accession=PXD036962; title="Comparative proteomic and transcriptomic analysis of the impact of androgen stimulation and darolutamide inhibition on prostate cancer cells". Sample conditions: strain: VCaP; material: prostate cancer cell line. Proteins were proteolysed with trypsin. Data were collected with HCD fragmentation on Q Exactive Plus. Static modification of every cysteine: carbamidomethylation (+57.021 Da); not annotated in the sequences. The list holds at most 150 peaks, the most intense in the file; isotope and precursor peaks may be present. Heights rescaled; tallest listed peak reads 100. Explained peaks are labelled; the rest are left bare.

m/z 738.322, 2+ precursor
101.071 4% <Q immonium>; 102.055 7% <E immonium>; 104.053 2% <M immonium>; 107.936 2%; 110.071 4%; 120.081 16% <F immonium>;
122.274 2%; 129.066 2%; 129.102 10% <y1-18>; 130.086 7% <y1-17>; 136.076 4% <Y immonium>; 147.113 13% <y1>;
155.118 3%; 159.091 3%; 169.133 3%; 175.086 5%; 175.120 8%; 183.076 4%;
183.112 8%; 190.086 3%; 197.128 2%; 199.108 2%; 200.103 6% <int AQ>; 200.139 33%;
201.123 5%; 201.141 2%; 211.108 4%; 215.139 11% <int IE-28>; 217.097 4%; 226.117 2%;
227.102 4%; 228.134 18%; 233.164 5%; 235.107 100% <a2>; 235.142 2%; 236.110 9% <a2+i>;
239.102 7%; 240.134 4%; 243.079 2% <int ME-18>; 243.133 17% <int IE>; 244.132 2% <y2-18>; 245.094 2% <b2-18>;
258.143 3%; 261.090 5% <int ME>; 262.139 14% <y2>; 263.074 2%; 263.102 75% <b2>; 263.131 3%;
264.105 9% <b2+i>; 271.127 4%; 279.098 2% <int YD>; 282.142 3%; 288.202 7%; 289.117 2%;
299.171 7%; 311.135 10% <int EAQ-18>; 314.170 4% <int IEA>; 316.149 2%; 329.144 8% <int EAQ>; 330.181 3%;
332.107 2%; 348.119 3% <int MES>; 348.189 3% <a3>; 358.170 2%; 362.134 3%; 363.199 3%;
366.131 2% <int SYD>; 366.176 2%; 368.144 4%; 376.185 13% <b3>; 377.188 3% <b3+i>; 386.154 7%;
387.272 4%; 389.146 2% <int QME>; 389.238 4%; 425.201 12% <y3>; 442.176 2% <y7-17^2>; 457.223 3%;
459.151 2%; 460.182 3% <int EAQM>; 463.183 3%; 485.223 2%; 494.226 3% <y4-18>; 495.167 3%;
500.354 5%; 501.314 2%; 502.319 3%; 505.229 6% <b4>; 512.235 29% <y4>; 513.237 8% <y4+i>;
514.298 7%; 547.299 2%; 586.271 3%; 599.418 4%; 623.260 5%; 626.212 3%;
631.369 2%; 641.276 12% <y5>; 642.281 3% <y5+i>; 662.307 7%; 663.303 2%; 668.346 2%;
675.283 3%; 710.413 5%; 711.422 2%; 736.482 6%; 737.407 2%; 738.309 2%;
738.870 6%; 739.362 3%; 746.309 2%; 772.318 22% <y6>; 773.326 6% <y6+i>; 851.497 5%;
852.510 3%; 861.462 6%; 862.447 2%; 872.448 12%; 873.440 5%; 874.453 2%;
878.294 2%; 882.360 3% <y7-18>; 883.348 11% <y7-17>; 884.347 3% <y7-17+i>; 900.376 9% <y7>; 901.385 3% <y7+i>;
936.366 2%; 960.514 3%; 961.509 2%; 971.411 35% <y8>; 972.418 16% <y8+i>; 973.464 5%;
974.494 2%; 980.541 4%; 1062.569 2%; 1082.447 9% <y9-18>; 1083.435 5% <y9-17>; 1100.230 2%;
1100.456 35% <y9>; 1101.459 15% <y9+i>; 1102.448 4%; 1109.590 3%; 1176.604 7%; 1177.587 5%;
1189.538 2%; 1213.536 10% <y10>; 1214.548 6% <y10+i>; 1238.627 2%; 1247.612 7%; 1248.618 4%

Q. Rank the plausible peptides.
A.
1) DFIEAQMESYDK - 99%